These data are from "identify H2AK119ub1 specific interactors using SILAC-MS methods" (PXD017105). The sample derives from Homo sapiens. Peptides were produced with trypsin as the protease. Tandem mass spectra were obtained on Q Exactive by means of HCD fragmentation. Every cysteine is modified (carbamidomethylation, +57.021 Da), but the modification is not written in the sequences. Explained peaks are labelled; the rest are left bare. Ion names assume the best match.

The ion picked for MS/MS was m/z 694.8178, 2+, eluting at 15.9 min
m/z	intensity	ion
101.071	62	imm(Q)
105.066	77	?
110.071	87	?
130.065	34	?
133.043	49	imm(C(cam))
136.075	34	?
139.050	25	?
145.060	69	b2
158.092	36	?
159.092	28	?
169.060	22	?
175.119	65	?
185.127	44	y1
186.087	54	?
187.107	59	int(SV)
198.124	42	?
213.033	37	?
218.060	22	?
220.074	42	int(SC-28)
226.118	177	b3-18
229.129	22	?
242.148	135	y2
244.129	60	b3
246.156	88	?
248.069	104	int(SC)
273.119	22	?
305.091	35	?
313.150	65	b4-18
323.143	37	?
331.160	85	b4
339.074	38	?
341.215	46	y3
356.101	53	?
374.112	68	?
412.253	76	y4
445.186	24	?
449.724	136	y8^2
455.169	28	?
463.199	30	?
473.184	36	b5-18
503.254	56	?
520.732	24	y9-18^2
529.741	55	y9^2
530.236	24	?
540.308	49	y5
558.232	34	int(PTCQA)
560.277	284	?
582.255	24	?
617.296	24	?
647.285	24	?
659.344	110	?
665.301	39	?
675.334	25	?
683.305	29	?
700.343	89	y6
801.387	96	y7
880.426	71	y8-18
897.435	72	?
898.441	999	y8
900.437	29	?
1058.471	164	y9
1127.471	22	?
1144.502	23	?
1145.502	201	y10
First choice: GSVSCPTCQAVGR(+10)
Certainty: 0.99
PTMs: a heavy SILAC label on R13; Chemical formula: C47[13C]6H91N15[15N]4O20S2; Monoisotopic mass: 1387.6212 Da; Error: -0.1 ppm; Bond coverage: 11 of 12; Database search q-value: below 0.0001; From protein: Zinc finger protein 512 (ZNF512, Q96ME7); Position in protein: 167-179